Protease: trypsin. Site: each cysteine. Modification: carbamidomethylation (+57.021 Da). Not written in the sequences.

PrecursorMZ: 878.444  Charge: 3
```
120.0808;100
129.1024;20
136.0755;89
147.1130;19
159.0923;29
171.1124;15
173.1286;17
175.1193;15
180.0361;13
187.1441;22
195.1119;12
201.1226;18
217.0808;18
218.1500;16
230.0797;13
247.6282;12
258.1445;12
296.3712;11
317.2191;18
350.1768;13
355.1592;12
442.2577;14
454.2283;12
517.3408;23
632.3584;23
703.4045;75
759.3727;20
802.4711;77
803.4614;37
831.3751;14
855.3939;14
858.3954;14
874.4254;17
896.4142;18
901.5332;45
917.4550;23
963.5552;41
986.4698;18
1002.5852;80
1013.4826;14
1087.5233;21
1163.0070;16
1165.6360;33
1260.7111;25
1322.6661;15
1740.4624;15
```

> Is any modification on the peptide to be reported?
None to report.

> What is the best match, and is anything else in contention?
1) TILHYMGTSTFSEYTVVADISVAK (confidence 99%)

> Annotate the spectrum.
120.0808 [imm F]; 129.1024 [y1-H2O]; 136.0755 [imm Y]; 147.1130 [y1]; 171.1124 [VA internal]; 187.1441 [a2]; 201.1226 [y2-NH3]; 217.0808 [SE internal]; 218.1500 [y2]; 258.1445 [SVA internal]; 317.2191 [y3]; 442.2577 [y9-H2O^2]; 517.3408 [y5]; 632.3584 [y6]; 703.4045 [y7]; 759.3727 [b6]; 802.4711 [y8]; 901.5332 [y9]; 917.4550 [b8]; 986.4698 [b9-H2O]; 1002.5852 [y10]; 1087.5233 [b10-H2O]; 1165.6360 [y11]